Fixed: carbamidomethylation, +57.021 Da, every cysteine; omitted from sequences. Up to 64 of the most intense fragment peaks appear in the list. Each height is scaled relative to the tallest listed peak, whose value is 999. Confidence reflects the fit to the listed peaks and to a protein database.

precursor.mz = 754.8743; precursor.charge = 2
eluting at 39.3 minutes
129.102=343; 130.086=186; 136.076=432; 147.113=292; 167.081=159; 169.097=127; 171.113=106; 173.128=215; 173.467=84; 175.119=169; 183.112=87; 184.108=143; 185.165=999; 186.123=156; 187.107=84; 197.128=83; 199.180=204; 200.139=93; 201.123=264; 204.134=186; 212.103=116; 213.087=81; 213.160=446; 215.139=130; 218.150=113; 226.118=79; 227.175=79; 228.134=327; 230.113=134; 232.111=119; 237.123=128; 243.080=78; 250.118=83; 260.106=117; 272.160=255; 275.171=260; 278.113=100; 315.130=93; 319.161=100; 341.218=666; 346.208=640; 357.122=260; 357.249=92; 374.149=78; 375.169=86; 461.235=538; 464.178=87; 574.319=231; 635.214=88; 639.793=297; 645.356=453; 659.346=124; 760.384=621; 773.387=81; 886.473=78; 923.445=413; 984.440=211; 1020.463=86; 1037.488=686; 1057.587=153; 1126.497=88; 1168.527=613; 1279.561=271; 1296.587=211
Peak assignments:
y1 +K	147.113
y2 +A	218.150
y3 +G	275.171
y4 +A	346.208
y5 +D	461.235
y6 +I	574.319
y7 +A	645.356
y8 +D	760.384
y9 +Y	923.445
y10 +N	1037.488
y11 +M	1168.527
y12 +Q	1296.587
b2 +IV	213.160
b3 +Q	341.218
y1-H2O	129.102
y1-NH3	130.086
y2-H2O	200.139
y2-NH3	201.123
y10-NH3	1020.463
y12-NH3	1279.561
y12-H2O^2	639.793
a2	185.165
internal VQ	228.134
internal QM-CO	232.111
internal NY-CO	250.118
internal QM	260.106
internal NY	278.113
internal DAGA	315.130
internal QMN	374.149
internal NYDA	464.178
immonium Y	136.076
Interpretation: IVQMNYDAIDAGAK - 99%
Modified residues: none
Elemental formula: C65H105N17O22S
Error: -0.0 ppm
Cleavages seen: 12 of 13
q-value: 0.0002
Stretches of unproven order: I1-V2

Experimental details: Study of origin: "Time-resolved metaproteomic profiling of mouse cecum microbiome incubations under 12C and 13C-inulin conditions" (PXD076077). Enzyme used for proteolysis: trypsin. Data were collected with HCD fragmentation on Orbitrap Fusion.